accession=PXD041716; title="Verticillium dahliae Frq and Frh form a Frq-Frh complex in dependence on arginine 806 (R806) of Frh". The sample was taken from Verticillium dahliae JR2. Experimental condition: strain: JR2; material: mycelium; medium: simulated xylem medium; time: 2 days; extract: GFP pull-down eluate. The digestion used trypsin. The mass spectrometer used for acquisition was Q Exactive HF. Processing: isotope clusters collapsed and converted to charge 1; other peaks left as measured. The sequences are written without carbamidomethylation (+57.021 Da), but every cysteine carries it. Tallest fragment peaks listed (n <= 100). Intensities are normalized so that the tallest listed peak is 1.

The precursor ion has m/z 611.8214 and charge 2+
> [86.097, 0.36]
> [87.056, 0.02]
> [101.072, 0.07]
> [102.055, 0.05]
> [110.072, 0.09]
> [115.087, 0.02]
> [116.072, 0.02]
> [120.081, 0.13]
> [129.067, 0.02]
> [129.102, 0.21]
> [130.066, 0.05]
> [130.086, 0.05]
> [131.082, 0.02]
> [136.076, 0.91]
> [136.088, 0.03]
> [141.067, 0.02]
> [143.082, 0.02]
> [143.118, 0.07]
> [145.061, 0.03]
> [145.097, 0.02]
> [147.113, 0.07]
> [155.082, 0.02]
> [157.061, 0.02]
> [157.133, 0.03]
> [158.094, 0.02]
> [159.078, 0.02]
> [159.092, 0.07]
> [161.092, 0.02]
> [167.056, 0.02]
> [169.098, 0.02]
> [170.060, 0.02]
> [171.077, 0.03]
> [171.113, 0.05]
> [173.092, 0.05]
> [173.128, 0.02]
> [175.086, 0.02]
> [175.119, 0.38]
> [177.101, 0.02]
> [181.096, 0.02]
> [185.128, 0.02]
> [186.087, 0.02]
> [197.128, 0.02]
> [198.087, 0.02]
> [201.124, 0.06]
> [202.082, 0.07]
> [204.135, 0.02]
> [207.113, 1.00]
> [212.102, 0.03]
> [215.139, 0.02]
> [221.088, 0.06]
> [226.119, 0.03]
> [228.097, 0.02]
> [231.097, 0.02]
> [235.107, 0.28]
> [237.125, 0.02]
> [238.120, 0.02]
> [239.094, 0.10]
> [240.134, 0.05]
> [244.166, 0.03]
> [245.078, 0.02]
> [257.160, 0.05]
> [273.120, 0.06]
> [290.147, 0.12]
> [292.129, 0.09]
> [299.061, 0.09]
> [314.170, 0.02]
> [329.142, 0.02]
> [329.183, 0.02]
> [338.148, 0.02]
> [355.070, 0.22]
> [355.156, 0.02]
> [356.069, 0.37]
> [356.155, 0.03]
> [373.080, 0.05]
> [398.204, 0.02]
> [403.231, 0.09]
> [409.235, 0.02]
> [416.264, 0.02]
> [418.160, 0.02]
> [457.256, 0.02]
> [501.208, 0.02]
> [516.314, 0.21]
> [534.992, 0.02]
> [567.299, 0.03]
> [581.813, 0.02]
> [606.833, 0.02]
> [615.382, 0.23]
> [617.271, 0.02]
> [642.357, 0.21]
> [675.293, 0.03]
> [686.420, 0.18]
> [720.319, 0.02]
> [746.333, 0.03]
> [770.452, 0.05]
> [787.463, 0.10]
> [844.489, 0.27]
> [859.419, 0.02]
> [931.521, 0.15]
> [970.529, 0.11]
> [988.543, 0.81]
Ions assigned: 175.119 y1+, 290.147 y2+, 403.231 y3+, 516.314 y4+, 615.382 y5+, 686.420 y6+, 787.463 y7+, 844.489 y8+, 931.521 y9+, 988.543 y10+, 235.107 b2+, 292.129 b3+, 158.094 y1-NH3+, 273.120 y2-NH3+, 457.256 y9-H2O++, 970.529 y10-H2O+, 567.299 y11-H2O++, 207.113 a2+, 131.082 GT-CO internal, 141.067 GT-H2O internal, 143.118 AV-CO internal, 145.061 GS internal, 145.097 TA-CO internal, 155.082 TA-H2O internal, 159.078 GT internal, 171.113 AV internal, 173.092 TA internal, 202.082 GSG internal, 329.183 GTAV internal, 86.097 L/I immonium, 136.076 Y immonium
Sequences that fit:
  AYGSGTAVLIDR: 90%
Modifications: none
Molecular formula: C53H87N15O18
Calculated mass: 1221.6354 Da
Precursor mass error: -5.8 ppm
Share of listed intensity explained: 65%
Bonds covered: 10 of 11
Precursor neutral mass: 1221.628 Da
Order not shown by the fragments: A1-Y2